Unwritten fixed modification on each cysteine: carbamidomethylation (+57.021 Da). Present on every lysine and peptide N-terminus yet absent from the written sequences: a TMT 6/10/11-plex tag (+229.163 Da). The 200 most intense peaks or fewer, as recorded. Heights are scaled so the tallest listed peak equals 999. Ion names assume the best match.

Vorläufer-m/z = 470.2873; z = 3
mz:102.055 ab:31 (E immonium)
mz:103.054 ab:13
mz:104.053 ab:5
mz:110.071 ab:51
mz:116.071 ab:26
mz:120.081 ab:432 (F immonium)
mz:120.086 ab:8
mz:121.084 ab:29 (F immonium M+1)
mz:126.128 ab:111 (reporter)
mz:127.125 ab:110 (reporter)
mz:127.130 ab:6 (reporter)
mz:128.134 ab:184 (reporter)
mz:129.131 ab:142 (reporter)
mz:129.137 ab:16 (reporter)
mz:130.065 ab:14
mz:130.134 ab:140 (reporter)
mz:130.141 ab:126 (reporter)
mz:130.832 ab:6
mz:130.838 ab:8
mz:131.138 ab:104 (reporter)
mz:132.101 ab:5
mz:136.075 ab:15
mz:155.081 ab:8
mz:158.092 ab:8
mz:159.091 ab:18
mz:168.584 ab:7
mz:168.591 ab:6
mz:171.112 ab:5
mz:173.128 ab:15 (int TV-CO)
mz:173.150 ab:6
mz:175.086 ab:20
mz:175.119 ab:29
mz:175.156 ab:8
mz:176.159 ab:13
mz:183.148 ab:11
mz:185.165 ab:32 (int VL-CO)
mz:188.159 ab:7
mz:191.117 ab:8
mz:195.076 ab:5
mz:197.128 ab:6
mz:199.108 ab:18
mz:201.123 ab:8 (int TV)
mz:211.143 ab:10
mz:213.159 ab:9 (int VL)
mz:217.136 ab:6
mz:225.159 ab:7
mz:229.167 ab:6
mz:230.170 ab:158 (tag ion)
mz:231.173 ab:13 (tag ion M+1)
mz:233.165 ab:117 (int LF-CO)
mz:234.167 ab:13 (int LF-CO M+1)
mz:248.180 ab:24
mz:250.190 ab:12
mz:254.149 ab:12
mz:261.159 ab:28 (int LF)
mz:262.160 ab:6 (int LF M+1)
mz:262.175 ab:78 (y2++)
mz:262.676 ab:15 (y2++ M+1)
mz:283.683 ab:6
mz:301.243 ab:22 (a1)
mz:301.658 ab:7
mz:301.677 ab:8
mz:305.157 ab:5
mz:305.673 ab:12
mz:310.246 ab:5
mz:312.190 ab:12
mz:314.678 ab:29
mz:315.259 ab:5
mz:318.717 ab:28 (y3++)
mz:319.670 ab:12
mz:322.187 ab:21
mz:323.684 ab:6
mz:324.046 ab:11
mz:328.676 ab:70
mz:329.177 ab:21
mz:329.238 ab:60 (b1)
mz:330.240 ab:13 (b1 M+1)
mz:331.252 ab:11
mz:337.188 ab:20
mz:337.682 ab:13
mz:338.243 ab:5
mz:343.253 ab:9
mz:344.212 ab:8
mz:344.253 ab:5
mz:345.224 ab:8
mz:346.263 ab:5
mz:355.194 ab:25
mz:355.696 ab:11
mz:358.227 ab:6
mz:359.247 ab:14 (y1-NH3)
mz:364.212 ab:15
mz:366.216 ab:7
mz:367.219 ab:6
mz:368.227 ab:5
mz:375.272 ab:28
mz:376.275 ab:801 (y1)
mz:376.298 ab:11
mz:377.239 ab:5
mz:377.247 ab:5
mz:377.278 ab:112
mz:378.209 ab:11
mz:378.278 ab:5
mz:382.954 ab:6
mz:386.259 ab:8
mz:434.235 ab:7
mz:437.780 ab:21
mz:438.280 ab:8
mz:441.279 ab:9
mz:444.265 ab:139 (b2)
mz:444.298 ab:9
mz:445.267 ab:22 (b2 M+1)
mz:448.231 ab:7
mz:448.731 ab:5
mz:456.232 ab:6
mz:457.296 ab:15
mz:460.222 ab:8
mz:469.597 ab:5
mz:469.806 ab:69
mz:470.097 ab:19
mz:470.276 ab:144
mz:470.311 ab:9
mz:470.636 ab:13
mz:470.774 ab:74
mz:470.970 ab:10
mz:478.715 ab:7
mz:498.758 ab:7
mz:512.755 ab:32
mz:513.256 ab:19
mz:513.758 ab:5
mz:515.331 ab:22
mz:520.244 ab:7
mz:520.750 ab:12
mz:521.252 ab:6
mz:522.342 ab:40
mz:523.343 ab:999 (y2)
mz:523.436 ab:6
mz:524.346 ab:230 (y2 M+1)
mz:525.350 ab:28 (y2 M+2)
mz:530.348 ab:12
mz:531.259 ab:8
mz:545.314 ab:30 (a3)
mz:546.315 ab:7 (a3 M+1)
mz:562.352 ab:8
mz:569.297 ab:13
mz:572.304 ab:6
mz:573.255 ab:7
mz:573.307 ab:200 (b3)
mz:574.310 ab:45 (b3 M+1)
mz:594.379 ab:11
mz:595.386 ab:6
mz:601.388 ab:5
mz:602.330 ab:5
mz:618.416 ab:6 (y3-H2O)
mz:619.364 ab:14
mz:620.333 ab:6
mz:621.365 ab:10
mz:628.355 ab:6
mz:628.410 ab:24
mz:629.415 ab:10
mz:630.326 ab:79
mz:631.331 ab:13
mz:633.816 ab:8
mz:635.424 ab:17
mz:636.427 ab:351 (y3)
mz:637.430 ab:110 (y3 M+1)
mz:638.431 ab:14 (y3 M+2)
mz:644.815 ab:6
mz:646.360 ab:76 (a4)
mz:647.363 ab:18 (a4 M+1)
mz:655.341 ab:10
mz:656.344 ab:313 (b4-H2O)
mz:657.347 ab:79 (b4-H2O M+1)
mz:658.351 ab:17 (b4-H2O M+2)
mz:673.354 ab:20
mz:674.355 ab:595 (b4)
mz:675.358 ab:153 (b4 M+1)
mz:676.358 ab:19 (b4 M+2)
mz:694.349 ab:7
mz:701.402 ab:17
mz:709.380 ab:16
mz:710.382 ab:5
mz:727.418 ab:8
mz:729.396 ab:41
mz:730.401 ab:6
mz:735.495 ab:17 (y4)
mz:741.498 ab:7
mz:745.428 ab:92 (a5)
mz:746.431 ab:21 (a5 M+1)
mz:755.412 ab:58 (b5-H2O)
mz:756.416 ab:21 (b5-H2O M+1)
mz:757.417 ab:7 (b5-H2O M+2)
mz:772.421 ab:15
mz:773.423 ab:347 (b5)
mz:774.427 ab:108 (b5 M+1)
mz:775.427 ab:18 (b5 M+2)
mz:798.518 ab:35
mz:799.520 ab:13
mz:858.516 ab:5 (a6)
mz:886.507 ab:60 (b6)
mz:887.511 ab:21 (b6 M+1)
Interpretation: VDETVLFK (confidence 99%)
Modified residues: only the fixed ones
Molecular formula: C60[13C]8H111N11[15N]2O18
Theoretical neutral mass: 1407.8379 Da
Precursor mass error: +1.5 ppm
Cleavages seen: 7 of 7
Protein match: Chaperone protein ClpB (clpB, A0ABX6NDD3)
Measured neutral mass: 1407.840 Da

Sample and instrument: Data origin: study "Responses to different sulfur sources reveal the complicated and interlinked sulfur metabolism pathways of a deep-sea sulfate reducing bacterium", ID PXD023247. Sample from Oceanidesulfovibrio marinus. Experimental condition: run type: fraction series; strain: CS1; material: cells. Protein cleavage by trypsin. Instrument used: Q Exactive Plus. Fragmentation used: HCD.